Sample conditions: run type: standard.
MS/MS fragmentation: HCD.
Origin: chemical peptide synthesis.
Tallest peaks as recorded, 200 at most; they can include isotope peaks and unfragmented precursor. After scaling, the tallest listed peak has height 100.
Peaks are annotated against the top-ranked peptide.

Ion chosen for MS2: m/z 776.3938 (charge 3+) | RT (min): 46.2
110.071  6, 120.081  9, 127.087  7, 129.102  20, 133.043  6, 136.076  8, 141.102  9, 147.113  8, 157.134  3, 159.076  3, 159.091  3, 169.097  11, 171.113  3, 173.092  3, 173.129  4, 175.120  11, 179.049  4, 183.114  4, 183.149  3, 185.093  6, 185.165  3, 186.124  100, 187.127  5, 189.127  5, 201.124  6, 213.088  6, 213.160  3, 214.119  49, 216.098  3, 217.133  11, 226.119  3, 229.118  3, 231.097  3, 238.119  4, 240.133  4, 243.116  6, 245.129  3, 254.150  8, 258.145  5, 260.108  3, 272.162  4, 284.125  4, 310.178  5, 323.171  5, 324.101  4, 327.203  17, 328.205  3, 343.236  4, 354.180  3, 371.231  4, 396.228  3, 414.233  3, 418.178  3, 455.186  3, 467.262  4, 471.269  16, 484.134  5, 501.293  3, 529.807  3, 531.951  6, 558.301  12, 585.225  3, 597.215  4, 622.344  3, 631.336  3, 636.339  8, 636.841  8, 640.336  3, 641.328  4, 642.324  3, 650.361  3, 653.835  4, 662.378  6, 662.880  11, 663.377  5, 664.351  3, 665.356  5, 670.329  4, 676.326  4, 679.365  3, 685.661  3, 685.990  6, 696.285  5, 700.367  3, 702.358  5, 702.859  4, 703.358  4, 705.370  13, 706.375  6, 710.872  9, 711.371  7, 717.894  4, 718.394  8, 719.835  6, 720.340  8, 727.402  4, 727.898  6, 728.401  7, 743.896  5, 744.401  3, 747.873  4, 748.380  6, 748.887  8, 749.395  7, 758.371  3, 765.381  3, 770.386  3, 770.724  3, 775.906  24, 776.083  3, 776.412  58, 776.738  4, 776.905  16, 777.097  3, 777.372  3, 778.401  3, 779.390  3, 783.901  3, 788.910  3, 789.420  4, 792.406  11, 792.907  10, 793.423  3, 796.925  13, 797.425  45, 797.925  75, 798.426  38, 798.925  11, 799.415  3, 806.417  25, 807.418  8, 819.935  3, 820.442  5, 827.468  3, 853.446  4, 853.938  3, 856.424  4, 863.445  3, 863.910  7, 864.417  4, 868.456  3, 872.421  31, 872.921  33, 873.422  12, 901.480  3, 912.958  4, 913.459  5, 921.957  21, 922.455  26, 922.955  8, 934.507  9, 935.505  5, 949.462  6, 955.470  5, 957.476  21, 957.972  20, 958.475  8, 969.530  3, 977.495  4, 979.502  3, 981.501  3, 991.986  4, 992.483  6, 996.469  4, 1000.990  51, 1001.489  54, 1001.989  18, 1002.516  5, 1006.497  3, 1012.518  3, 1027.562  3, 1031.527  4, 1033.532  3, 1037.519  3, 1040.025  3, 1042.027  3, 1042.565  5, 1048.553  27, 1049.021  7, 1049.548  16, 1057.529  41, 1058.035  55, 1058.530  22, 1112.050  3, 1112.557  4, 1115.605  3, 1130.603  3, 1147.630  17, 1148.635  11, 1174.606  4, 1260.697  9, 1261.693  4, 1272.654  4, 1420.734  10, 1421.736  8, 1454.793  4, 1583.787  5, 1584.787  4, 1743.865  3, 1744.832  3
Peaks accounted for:
y1 +R	175.12
y4 +PAQ	471.27
y5 +S	558.30
y6 +F	705.37
y7 +T	806.42
y8 +K	934.51
y9 +N	1048.55
y10 +V	1147.63
y11 +I	1260.70
y12 +C[Carbamidomethyl]	1420.73
y12++	710.87
y13 +Y	1583.79
y13++	792.41
y14++ +C[Carbamidomethyl]	872.42
y15++ +V	921.96
y16++ +A	957.48
y17++ +S	1000.99
y18++ +L	1057.53
b2 +NV	214.12
b3 +L	327.20
b4 +S	414.23
b17++	977.50
y9-NH3	1031.53
y10-NH3	1130.60
y11-NH3++	622.34
y12-NH3++	702.36
y13-NH3++	783.90
y14-NH3++	863.91
y15-H2O++	912.96
y17-H2O++	991.99
y17-NH3++	992.48
y18-NH3++	1049.02
b3-NH3	310.18
b4-H2O	396.23
b5-H2O	467.26
a2	186.12
precursor-H2O+++	770.39
internal-PA-CO	141.10
internal-SA	159.08
internal-PA	169.10
internal-AV	171.11
internal-LS-CO	173.13
internal-LS-H2O	183.11
internal-SP	185.09
internal-VL-CO	185.17
internal-LS	201.12
internal-VL	213.16
internal-SAV-H2O	240.13
internal-LSA-H2O	254.15
internal-SAV	258.15
internal-VC[Carbamidomethyl]	260.11
internal-LSA	272.16
internal-C[Carbamidomethyl]Y	324.10
internal-VLSA	371.23
internal-SAVC[Carbamidomethyl]	418.18
internal-C[Carbamidomethyl]YC[Carbamidomethyl]	484.13
internal-C[Carbamidomethyl]YC[Carbamidomethyl]I	597.22
imm. F	120.08
imm. C(cam)	133.04
imm. Y	136.08
a2 isotope	187.13
b3 isotope	328.21
y12-NH3++ isotope	702.86
y12-NH3++ 2nd isotope	703.36
y6 isotope	706.38
y12++ isotope	711.37
precursor-H2O+++ isotope	770.72
y13++ isotope	792.91
y7 isotope	807.42
y14-NH3++ isotope	864.42
y14++ isotope	872.92
y14++ 2nd isotope	873.42
y15-H2O++ isotope	913.46
y15++ isotope	922.46
y15++ 2nd isotope	922.96
y8 isotope	935.51
y16++ isotope	957.97
y16++ 2nd isotope	958.48
y17++ isotope	1001.49
y17++ 2nd isotope	1001.99
y9 isotope	1049.55
y18++ isotope	1058.04
y18++ 2nd isotope	1058.53
y10 isotope	1148.64
y11 isotope	1261.69
y12 isotope	1421.74
y13 isotope	1584.79
Best hit: NVLSAVC[Carbamidomethyl]YC[Carbamidomethyl]IVNKTFSPAQR (confident, 99%)
Molecular formula: C101H163N29O30S2 | Monoisotopic mass: 2326.1562 Da | Precursor neutral mass: 2326.160 Da